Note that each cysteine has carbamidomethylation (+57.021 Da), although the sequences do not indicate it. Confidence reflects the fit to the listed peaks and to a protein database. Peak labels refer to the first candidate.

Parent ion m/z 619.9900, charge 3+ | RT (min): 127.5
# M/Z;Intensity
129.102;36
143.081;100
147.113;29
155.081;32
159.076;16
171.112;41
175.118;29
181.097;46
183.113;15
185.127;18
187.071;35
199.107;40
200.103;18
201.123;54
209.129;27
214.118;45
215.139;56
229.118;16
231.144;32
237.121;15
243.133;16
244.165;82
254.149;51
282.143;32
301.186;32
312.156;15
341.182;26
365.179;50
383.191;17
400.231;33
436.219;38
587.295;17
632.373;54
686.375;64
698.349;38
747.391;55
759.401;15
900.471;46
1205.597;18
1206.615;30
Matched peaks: 143.08 [b1], 175.12 [y1], 214.12 [b2], 632.37 [y6], 747.39 [y7], 1205.60 [y11]
Possible sequences:
  [+43.0058]-VAQPTITDNKDGTVTVR (prob. 0.90)
Modifications: carbamylation on the N-terminus
Elemental formula: C77H132N24O29
Taxon: Homo sapiens
Order not shown by the fragments: Q3-I6, T7-K10, G12-V16

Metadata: Taxon: Homo sapiens. Recorded for this sample: material: eutopic endometrial stromal cells; clinical group: control (no endometriosis); method: SILAC spike-in standard, Q Exactive LC-MS/MS. Proteolysis: trypsin. For these spectra the fragmentation method was HCD.